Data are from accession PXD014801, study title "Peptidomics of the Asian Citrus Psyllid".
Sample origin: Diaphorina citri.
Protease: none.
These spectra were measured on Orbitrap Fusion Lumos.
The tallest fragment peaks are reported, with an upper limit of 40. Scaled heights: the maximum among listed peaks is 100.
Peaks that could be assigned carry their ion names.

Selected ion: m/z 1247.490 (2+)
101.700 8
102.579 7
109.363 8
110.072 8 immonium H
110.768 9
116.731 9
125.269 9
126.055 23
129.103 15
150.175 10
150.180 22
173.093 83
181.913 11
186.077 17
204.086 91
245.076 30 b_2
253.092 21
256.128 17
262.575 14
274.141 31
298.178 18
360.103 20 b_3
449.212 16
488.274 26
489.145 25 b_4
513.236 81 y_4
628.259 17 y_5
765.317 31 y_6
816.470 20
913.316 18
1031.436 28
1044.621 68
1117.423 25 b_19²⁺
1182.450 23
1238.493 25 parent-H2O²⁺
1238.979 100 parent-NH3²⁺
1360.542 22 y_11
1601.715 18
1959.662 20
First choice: DEDEEETTGKAEEHEHDHDEL
P(correct): 0.90
Mods: none | Elemental formula: C99H144N28O48 | Calculated monoisotopic mass: 2492.9688 Da | Intensity explained: 37% | Bond coverage: 8 of 20 | Protein: Calreticulin (LOC103507061, A0A3Q0IT49) | Residues: 359-379